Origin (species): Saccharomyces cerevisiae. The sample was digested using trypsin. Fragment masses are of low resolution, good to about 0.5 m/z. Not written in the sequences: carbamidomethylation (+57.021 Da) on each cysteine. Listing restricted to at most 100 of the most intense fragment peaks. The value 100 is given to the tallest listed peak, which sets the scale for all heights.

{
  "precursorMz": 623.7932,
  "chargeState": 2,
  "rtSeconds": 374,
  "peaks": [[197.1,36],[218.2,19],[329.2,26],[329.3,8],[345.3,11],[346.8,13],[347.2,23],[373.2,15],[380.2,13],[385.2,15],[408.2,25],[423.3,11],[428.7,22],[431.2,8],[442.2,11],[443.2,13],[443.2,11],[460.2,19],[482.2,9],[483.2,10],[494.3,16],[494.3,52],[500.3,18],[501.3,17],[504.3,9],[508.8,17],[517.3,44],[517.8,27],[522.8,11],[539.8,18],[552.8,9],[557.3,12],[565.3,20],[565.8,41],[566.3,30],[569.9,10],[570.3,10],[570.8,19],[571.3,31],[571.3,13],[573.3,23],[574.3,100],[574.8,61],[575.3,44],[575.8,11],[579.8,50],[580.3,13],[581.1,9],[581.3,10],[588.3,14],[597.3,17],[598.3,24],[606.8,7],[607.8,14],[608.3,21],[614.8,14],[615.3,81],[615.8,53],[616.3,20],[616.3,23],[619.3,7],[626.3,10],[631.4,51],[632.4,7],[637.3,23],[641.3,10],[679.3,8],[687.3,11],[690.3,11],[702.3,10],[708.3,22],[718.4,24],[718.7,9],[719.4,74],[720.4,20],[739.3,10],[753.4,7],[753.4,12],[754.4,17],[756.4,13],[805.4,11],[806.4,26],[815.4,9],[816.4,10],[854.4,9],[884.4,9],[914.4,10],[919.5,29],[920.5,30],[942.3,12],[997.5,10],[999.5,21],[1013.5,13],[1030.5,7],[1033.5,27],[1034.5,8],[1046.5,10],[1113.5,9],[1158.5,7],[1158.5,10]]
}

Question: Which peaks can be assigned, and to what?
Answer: 574.3 = y(10)++; 494.3 = y(4); 631.4 = y(5); 517.3 = y(9)++; 197.1 = b(2)-NH3; 919.5 = y(8); 1033.5 = y(9); 329.2 = y(3)-H2O; 598.3 = b(6)-H2O; 718.4 = y(6); 347.2 = y(3); 460.2 = y(8)++; 218.2 = y(2); 614.8 = p-H2O++; 753.4 = b(7); 805.4 = y(7); 442.2 = b(4); 1034.5 = y(9) M+1; 632.4 = y(5) M+1

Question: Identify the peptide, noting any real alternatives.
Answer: {"VNNNSSHFEAK": "99%"}

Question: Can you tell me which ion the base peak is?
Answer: The peak at m/z 574.3 belongs to y(10)++, i.e. the last 10 residues (NNNSSHFEAK), charge 2+.

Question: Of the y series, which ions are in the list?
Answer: y2, y3, y4, y5, y6, y7, y8, y9 and y10.

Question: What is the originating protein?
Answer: ATP-dependent bile acid permease (YBT1, P32386), residues 969 to 979.